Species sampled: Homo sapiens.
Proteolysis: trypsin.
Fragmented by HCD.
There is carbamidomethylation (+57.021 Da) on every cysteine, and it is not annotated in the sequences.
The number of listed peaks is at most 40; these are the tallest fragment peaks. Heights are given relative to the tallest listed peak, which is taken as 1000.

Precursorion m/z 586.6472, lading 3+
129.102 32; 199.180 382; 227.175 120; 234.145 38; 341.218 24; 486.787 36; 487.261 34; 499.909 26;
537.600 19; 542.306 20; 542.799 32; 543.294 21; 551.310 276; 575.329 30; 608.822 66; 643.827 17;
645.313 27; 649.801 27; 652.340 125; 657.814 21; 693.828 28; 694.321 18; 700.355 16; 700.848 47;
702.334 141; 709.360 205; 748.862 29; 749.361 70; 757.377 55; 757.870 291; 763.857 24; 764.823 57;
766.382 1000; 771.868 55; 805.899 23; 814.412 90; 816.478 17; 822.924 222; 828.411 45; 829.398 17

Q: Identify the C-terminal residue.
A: That is lysine (K).

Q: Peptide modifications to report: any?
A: No modifications to list.

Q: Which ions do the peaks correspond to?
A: 575.329 [y5]; 486.787 [y8 2+]; 551.310 [y9 2+]; 608.822 [y10 2+]; 652.340 [y11 2+]; 709.360 [y12 2+]; 766.382 [y13 2+]; 822.924 [y14 2+]; 227.175 [b2]; 341.218 [b3]; 129.102 [y1-H2O]; 542.306 [y9-H2O 2+]; 542.799 [y9-NH3 2+]; 643.827 [y11-NH3 2+]; 700.355 [y12-H2O 2+]; 700.848 [y12-NH3 2+]; 757.377 [y13-H2O 2+]; 757.870 [y13-NH3 2+]; 814.412 [y14-NH3 2+]; 199.180 [a2]

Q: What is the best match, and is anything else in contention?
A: LLNNSDERLQNSRAK (0.99)

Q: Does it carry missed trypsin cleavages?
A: Number missed: 2, directly after R8 and R13.

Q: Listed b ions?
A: b2 and b3.

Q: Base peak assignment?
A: The peak at m/z 766.382 is the ion y13 2+, which here means the last 13 residues (NNSDERLQNSRAK), charge 2+.